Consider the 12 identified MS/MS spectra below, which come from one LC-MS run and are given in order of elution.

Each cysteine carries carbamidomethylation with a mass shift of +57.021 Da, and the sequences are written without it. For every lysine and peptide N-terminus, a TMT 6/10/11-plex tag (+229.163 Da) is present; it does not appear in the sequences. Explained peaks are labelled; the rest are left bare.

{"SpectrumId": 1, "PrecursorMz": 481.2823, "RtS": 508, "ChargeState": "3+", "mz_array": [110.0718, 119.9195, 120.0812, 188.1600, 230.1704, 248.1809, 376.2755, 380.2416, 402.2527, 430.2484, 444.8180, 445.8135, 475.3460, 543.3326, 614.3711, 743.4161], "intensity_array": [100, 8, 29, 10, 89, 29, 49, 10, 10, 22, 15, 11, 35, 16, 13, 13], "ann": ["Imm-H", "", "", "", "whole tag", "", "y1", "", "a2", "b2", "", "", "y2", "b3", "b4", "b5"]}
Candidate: AELAESHVK [very high, 99%]
Mods: only the fixed ones; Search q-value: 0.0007; Species: Danio rerio

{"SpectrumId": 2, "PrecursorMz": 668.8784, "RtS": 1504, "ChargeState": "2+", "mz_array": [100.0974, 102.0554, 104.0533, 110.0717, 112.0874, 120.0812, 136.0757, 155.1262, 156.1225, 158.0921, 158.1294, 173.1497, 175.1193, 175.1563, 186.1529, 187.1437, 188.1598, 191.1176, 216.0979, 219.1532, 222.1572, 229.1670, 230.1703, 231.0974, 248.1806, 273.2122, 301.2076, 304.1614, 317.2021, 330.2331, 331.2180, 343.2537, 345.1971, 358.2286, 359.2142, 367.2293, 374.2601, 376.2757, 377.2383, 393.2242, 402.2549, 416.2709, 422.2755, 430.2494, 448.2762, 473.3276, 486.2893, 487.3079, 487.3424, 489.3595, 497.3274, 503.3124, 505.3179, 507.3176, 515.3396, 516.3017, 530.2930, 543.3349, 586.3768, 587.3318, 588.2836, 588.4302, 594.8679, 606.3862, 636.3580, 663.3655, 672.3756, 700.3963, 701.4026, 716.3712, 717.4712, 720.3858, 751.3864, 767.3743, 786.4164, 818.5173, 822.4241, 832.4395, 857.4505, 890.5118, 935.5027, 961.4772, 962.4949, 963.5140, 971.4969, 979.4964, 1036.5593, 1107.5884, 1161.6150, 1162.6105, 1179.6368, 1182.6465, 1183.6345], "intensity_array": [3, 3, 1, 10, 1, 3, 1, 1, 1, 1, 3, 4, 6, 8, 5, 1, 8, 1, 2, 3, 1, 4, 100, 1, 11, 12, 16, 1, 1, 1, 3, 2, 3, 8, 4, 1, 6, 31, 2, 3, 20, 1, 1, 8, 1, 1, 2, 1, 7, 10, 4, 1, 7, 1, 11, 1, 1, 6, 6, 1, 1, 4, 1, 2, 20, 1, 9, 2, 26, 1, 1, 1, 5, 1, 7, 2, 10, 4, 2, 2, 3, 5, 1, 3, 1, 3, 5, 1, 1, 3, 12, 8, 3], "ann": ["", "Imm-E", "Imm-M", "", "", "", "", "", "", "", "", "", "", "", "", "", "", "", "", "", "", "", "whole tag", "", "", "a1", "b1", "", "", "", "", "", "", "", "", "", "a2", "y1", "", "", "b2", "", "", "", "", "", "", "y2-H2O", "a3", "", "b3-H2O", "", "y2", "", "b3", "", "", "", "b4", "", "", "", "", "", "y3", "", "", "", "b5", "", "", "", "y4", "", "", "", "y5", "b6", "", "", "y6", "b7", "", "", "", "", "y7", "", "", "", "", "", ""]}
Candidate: ATIADMEK [very high, 99%]
Mods: only the fixed ones; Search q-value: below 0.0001; Species: Danio rerio

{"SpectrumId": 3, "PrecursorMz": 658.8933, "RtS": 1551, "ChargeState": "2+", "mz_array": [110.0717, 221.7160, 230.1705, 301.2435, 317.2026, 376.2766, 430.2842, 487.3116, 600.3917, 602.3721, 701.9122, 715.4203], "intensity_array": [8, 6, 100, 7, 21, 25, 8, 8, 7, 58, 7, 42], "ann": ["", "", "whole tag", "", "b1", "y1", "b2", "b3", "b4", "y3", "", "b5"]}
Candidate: SLGLDPEK [very high, 99%]
Mods: only the fixed ones; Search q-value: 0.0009; Species: Danio rerio

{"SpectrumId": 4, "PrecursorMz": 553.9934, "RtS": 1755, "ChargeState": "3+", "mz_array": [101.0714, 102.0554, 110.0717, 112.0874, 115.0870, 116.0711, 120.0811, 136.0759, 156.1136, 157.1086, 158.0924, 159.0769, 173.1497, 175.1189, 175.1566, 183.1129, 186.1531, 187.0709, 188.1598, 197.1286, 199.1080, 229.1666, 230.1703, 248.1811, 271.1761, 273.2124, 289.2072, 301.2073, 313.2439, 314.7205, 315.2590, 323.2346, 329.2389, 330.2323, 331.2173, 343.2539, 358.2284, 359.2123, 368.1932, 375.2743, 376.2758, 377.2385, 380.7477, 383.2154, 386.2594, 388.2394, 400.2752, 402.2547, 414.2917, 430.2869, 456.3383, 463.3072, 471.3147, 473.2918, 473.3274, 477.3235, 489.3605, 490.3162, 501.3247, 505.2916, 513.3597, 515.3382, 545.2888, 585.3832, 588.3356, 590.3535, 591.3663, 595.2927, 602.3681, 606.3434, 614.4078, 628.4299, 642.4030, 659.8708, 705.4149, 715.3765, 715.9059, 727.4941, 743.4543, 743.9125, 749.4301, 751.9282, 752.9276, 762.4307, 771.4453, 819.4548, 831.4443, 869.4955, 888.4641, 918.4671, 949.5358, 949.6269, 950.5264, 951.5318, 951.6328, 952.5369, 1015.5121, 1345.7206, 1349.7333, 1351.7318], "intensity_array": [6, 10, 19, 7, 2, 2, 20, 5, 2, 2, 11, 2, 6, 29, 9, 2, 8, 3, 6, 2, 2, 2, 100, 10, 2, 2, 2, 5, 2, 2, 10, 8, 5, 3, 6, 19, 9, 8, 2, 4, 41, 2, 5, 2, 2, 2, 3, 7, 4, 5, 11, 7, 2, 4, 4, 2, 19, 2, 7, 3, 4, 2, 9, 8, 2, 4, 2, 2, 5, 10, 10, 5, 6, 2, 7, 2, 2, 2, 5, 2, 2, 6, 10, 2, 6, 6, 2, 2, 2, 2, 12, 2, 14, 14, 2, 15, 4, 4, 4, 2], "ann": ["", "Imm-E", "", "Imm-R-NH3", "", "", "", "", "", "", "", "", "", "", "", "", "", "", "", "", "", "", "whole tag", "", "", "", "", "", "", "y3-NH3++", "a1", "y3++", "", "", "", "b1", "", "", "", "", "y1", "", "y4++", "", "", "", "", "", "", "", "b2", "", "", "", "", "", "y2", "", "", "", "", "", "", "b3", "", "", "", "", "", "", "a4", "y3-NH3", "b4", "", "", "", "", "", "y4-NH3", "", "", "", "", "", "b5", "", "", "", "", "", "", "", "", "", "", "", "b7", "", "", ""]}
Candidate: LLEGEEDRLK [very high, 99%]
Mods: only the fixed ones; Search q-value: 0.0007; Species: Danio rerio

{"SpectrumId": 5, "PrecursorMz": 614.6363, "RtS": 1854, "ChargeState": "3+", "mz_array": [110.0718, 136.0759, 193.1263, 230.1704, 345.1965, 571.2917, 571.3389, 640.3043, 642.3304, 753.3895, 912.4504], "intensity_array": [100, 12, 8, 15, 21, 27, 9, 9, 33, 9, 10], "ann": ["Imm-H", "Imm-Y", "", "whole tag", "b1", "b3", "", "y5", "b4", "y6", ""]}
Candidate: DPEAHFYLNTYSR [high, 90%]
Mods: only the fixed ones; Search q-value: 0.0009; Species: Danio rerio

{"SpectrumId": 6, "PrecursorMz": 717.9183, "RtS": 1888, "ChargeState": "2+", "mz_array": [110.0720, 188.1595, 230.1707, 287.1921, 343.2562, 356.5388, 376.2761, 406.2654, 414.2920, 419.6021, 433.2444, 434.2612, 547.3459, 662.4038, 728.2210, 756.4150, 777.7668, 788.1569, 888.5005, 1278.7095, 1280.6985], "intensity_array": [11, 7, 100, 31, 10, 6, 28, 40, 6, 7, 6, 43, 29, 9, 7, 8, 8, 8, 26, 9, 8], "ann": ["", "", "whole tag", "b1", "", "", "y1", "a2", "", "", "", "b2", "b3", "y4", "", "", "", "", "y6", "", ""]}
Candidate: GFLPEASQK [very high, 99%]
Mods: only the fixed ones; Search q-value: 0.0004; Species: Danio rerio

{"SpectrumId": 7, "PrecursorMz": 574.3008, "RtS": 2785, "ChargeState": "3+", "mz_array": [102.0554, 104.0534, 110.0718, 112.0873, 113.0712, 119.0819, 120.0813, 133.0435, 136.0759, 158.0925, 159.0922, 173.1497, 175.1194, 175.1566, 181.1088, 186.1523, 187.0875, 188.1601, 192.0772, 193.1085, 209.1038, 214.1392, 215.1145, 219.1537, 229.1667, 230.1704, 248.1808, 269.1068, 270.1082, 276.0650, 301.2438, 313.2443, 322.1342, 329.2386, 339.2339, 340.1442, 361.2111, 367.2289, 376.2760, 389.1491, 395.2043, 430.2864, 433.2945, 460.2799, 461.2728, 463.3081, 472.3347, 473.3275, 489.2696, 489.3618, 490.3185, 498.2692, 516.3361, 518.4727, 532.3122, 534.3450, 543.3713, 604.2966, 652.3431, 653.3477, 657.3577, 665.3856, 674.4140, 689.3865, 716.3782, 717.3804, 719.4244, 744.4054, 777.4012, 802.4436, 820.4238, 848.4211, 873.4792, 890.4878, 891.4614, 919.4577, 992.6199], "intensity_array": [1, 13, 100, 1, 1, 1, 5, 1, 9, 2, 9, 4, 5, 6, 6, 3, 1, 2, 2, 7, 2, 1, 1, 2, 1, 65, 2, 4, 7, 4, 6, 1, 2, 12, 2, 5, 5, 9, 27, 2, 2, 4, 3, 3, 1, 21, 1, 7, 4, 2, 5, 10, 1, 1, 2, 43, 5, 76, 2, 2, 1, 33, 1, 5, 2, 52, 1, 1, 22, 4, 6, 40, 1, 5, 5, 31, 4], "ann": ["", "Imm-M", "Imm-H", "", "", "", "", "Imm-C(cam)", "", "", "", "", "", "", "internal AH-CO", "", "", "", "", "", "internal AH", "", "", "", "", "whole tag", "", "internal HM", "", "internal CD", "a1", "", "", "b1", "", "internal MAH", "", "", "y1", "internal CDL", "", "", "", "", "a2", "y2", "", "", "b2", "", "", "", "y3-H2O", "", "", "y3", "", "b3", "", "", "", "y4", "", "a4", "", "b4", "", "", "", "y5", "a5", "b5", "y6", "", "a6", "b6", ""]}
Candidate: VCDLMAHMASK [very high, 99%]
Mods: only the fixed ones; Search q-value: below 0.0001; Species: Danio rerio

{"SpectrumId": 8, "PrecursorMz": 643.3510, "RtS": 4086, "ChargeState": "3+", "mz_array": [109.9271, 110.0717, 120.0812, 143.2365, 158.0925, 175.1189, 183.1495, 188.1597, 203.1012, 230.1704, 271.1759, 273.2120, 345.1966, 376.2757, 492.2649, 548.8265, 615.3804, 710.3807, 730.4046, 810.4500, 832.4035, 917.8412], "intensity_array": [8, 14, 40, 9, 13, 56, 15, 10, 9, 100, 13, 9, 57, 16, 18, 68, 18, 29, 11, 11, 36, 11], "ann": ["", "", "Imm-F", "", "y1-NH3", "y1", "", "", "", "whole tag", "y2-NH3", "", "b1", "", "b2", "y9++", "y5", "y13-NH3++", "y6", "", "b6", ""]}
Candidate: DFPGADPLRDVEVLR [high, 90%]
Mods: only the fixed ones; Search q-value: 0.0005; Species: Danio rerio

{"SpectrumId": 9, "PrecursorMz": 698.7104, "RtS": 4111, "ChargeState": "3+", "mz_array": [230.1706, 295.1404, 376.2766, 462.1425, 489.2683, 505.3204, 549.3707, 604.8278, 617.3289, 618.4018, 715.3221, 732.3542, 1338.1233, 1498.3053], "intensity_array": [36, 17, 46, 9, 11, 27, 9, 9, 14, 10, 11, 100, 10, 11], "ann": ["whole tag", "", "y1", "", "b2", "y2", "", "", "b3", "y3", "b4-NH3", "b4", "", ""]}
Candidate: QMQDPNTAITFLEK [high, 90%]
Mods: only the fixed ones; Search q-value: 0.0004; Species: Danio rerio

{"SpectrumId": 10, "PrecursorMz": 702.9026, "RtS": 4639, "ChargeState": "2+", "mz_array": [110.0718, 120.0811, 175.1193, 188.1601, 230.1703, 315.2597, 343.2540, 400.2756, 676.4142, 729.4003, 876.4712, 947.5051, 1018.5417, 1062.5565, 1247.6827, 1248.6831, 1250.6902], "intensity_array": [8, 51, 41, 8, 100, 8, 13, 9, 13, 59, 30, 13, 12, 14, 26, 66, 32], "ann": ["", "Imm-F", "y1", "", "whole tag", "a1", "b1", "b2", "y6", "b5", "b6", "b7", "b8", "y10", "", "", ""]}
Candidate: IGAEEFAALVR [very high, 99%]
Mods: only the fixed ones; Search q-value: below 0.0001; Species: Danio rerio

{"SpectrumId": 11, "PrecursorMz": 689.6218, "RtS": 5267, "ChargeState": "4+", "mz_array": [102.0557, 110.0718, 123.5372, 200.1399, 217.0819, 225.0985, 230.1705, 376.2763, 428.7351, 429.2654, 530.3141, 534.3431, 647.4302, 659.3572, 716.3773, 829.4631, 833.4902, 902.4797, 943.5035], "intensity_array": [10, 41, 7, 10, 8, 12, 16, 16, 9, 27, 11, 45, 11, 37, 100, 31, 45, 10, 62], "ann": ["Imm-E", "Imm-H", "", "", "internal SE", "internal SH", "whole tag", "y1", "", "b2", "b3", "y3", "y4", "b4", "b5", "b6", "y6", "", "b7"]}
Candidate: AQTEGLNISEEALSHLGEIGTK [high, 90%]
Mods: only the fixed ones; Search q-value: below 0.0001; Species: Danio rerio

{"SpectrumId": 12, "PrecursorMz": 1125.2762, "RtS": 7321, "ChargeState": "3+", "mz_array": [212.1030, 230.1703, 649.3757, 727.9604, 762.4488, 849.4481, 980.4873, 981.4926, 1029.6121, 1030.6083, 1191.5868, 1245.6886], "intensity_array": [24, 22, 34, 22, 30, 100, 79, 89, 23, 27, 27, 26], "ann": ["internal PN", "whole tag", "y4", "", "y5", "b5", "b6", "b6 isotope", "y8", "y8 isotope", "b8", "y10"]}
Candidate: FICAQMPNPVLDSISIIDTPGILSGEK [high, 90%]
Mods: only the fixed ones; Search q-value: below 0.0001; Species: Danio rerio

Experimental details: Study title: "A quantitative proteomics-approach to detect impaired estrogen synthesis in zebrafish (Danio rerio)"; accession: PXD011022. The sample was sourced from Danio rerio. The proteins underwent trypsin digestion. Analysis was carried out on Q Exactive.